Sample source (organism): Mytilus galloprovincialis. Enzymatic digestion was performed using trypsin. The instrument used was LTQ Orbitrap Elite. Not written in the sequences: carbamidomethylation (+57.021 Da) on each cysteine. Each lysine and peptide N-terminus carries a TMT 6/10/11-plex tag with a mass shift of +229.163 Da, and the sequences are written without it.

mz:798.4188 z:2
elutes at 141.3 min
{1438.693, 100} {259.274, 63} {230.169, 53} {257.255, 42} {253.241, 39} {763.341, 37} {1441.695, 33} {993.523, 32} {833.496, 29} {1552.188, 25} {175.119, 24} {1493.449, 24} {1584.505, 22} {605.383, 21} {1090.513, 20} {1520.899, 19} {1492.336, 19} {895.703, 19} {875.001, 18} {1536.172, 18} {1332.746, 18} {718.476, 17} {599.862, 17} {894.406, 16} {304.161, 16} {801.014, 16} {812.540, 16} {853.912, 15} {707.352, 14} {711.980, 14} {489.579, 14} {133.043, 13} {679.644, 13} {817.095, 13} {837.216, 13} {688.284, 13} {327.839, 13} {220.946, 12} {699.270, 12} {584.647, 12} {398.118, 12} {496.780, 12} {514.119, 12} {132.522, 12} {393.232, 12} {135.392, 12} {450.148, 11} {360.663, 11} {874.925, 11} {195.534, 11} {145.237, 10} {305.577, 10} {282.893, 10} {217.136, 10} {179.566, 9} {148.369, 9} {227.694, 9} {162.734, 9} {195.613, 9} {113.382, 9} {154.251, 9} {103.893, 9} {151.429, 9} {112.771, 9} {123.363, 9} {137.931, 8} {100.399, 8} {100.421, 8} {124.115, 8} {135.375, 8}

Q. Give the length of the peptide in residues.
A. It contains 11 residues.

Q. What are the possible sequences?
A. YLVLDCVAEER (firm)

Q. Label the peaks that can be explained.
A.
133.043  Imm-C(cam)
175.119  y1
230.169  cleaved tag
304.161  y2
393.232  b1
605.383  b3
718.476  b4
763.341  y6
833.496  b5
993.523  b6
1090.513  y9

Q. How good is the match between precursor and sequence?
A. Calc. m/z 798.4187, error +0.2 ppm.